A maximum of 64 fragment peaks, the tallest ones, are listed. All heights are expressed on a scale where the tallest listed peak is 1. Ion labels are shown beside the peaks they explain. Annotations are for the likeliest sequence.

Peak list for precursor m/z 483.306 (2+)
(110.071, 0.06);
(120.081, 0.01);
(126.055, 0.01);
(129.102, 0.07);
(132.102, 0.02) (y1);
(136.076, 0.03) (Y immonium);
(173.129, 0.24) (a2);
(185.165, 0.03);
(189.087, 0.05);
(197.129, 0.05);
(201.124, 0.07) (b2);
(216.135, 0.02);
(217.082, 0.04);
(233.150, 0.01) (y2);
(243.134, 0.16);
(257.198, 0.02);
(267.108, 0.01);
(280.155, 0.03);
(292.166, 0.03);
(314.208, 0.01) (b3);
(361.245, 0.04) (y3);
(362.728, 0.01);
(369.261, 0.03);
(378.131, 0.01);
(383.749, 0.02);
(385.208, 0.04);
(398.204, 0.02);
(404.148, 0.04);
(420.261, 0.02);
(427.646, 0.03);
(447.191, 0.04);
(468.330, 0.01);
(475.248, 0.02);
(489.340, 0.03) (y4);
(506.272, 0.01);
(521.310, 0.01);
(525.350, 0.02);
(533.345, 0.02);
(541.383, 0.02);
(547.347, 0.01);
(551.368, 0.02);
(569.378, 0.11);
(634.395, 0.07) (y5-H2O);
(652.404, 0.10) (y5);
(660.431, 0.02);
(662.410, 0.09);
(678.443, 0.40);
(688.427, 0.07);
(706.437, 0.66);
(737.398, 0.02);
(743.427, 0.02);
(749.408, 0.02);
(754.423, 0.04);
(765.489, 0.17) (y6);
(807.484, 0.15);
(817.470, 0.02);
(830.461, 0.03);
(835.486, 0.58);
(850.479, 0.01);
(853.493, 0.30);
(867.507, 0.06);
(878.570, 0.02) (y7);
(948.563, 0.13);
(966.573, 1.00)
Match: SLIYKKTL
ID confidence: 90%
Lower-ranked matches: none
Molecular formula: C46H80N10O12
Share of listed intensity explained: 15%
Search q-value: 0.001
Source protein: Cystic fibrosis transmembrane conductance regulator (CFTR, P13569)
Protein positions: 158-165
Measured neutral mass: 964.597 Da
Residues the ladder does not order: none
Further peaks fit a co-eluting peptide: VLRVTHEL (2+), giving b3 369.261, y3 398.204, b4 468.330, b5 569.378, b6 706.437, y6 754.423, y7 867.507

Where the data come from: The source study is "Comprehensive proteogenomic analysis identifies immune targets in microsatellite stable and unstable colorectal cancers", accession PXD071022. Taxon: Homo sapiens. Sample conditions: material: primary tumor tissue (colon); clinical group: colorectal signet ring cell carcinoma; extract: HLA class I peptides (W6/32 immunoprecipitation). A protease was not used on the sample before the peptides were measured. Instrument used: Orbitrap Ascend.